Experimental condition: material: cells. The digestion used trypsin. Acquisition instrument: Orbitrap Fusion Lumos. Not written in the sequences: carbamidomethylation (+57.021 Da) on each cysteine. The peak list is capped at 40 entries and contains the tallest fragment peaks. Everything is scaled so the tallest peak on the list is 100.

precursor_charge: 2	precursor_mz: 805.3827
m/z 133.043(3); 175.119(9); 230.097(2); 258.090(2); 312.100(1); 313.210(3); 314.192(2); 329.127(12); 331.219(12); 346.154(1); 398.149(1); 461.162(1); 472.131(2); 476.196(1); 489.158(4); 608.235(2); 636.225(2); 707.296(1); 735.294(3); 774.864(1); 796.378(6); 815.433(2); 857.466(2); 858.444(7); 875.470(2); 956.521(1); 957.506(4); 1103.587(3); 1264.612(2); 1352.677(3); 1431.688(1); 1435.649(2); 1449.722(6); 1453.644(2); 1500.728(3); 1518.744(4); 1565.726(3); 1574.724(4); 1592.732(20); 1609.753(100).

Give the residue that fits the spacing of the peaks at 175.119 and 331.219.
Difference 156.100, in line with arginine (R) (residue mass 156.101).

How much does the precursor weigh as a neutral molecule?
1608.751 Da; that is (m/z − 1.00728) times 2.

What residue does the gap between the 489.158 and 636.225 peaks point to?
Between the peaks lies a gap of 147.067, matching phenylalanine (F), for which the residue mass is 147.068.

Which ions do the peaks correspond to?
175.12 is y1, 331.22 is y2, 875.47 is y8, 1352.68 is y12, 1449.72 is y13, 258.09 is b2, 329.13 is b3, 489.16 is b4, 636.23 is b5, 735.29 is b6, 1435.65 is b13, 313.21 is y2-H2O, 314.19 is y2-NH3, 858.44 is y8-NH3, 956.52 is y9-H2O, 957.51 is y9-NH3, 1103.59 is y10-H2O, 1264.61 is y11-NH3, 133.04 is a1, 230.10 is a2, 461.16 is a4, 608.24 is a5, 707.30 is a6, 796.38 is p-H2O 2+, 1609.75 is p, 476.20 is int. PACF

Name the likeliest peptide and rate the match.
CPACFVGTITGDRR (0.99)

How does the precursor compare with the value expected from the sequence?
The calculated m/z comes out at 805.3823, for an error of +0.5 ppm.

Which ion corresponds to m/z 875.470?
m/z 875.470 is y8: the last 8 residues (GTITGDRR), charge 1+.

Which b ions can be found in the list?
b2, b3, b4, b5, b6 and b13.

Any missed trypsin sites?
Missed cleavages: 1; C-terminal to R13.